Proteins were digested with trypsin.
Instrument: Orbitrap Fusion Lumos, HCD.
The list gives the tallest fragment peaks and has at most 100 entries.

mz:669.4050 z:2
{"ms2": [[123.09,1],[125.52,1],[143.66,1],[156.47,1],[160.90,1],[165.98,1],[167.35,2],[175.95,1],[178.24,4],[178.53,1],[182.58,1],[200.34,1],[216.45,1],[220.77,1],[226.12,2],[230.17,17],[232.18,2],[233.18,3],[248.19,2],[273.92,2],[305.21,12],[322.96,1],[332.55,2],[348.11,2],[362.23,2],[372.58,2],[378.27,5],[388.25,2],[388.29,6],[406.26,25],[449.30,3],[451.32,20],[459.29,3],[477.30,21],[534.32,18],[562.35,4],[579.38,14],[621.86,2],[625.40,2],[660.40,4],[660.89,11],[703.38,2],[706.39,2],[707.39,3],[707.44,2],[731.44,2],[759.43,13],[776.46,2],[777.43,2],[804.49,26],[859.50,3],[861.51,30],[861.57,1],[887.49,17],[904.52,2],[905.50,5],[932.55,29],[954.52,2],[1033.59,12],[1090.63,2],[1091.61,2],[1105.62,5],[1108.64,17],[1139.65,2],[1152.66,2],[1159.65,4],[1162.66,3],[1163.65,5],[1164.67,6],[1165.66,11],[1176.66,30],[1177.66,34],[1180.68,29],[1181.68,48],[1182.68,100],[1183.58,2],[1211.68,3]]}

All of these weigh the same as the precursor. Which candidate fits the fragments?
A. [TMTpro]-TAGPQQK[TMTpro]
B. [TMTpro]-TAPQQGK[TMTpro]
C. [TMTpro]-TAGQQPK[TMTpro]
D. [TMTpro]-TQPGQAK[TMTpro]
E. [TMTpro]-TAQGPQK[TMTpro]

Result: A, [TMTpro]-TAGPQQK[TMTpro]. b and y ions with a match: 11 for A, 6 for B, 8 for C, 7 for D and 8 for E.

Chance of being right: 99%
Matched peaks: 861.51 is y5 | 932.55 is y6 | 804.49 is y4 | 406.26 is b1 | 477.30 is b2 | 451.32 is y1 | 534.32 is b3 | 887.49 is b6 | 579.38 is y2 | 759.43 is b5 | 305.21 is cleaved tag | 660.89 is precursor-NH3++ | 378.27 is a1 | 660.40 is precursor-H2O++ | 562.35 is y2-NH3 | 459.29 is b2-H2O | 449.30 is a2 | 859.50 is a6 | 707.44 is y3 | 731.44 is a5 | 226.12 is AGP internal